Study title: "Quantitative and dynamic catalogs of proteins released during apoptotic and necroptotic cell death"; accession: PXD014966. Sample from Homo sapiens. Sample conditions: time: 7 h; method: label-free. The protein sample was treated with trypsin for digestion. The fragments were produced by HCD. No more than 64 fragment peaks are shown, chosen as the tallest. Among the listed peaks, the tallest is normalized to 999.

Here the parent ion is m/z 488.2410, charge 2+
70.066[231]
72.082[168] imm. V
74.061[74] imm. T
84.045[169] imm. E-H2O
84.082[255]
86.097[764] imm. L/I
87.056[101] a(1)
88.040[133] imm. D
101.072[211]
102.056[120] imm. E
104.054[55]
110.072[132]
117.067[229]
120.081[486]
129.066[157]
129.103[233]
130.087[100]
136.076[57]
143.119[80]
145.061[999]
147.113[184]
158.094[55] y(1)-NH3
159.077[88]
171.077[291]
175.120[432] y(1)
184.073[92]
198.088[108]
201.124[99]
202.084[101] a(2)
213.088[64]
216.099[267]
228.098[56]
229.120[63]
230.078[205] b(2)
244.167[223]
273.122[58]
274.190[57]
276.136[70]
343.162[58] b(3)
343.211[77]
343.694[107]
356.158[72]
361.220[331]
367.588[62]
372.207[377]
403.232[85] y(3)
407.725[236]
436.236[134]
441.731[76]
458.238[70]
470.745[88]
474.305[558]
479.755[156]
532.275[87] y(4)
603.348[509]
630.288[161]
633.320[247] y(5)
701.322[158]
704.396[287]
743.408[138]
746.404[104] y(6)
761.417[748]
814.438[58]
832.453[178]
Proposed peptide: NDLTEVER
ID confidence: secure
Modifications: none
Molecular formula: C39H66N12O17
Precursor error: +0.6 ppm
Cleavages seen: 5 of 7
Species: Homo sapiens
Further peaks fit a co-eluting peptide: SGAGTELSVR, charge 2, m/z 488.76; its peaks: b(2) 145.061, b(3) 216.099, b(4) 273.122, y(2) 274.190, y(3) 361.220, y(4) 474.305, y(5) 603.348, y(6) 704.396, y(7) 761.417, y(8) 832.453